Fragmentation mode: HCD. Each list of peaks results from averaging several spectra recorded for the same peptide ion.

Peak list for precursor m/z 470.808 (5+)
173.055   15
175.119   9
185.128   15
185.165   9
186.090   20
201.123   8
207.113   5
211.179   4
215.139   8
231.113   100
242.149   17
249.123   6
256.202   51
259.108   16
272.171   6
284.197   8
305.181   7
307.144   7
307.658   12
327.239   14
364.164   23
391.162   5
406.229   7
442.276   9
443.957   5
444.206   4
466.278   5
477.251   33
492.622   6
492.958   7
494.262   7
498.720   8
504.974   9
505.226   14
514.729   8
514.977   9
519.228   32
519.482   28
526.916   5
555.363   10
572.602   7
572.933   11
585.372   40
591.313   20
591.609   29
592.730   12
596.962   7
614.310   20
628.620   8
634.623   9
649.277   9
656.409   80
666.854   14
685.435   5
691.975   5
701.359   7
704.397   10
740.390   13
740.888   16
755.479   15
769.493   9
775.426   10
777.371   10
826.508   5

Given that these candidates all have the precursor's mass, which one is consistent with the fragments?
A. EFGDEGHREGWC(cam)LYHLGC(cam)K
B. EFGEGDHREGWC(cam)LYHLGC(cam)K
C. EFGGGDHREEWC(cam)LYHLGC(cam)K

Option: A; peptide: EFGDEGHREGWC(cam)LYHLGC(cam)K. Match counts for b and y ions: 11 for A, 9 for B and 8 for C.

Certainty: 99%
Matched peaks: y4 (477.25) | y14^3 (591.61) | y3 (364.16) | y5 (614.31) | b2-18 (259.11) | y5^2 (307.66) | y13^3 13C (572.93) | y6 (777.37) | y15^3 (634.62) | y13^3 (572.60) | y2 (307.14) | a2 (249.12) | y17^3 (691.98) | y12^3 (526.92)